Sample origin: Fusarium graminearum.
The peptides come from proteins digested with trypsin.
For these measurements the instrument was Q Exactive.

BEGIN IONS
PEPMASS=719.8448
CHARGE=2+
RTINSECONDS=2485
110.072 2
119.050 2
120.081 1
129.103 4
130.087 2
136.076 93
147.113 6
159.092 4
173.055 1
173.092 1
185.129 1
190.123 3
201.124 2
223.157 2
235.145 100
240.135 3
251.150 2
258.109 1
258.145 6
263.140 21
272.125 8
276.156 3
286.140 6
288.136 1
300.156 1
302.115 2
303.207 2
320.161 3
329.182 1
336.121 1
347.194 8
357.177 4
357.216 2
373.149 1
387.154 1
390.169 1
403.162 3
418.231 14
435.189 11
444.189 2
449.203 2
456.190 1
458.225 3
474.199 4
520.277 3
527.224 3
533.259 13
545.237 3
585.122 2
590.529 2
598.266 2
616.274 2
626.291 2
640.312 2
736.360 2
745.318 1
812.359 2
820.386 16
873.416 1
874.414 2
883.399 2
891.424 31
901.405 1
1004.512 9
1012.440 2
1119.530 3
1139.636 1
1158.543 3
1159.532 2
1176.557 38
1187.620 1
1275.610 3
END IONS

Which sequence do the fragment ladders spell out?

Precursor m/z = 719.8448, charge = 2+, neutral mass = 1437.675 Da.

The y ladder begins at 19.018 (water plus a proton) and is read from the C-terminus:
y1 147.113: +128.095 = K
y2 276.156: +129.043 = E
y3 347.194: +71.038 = A
y4 418.231: +71.037 = A
y5 533.259: +115.028 = D
y7 820.386: +287.127 = a gap consistent with M + R, or T + W
y8 891.424: +71.038 = A
y9 1004.512: +113.088 = L/I
y10 1119.530: +115.018 = D
y11 1176.557: +57.027 = G
From the final y ion to the full peptide (MH+): 262.13 = a gap consistent with V + Y

The b ions, taken from the N-terminus, build up from a proton (1.007):
b2 263.140: +262.133 = a gap consistent with V + Y
b3 320.161: +57.021 = G
b4 435.189: +115.028 = D

That gives [262.133]GDLA[287.127]DAAEK; these steps do not settle the rest. Mass does not tell L from I, so L stands for either.

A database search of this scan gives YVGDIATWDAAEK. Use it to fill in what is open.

262.133: YV, 262.132 by calculation
287.127: TW, 287.127 by calculation
Its calculated mass is 1437.678 Da, and the precursor gives 1437.675.

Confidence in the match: 99%
Ions assigned: a2 = 235.145 | immonium Y = 136.076 | y11 = 1176.557 | y8 = 891.424 | b2 = 263.140 | y7 = 820.386 | y4 = 418.231 | y5 = 533.259 | b4 = 435.189 | y9 = 1004.512 | y3 = 347.194 | internal-VGD = 272.125 | internal-GDI = 286.140 | y1 = 147.113 | y2-18 = 258.145 | internal-GDIA = 357.177 | internal-ATWD = 474.199 | y1-18 = 129.103 | immonium W = 159.092 | y2 = 276.156 | b3 = 320.161 | internal-TWD = 403.162 | y10 = 1119.530 | y11-18 = 1158.543 | y1-17 = 130.087 | y11-17 = 1159.532 | internal-WD = 302.115 | internal-WDAA = 444.189 | internal-DAAE = 387.154 | y8-18 = 873.416 | internal-WDA = 373.149 | y3-18 = 329.182 | internal-GD = 173.055 | internal-IA = 185.129 | internal-AT = 173.092 | internal-TW = 288.136 | internal-DIA = 300.156 | internal-DAA = 258.109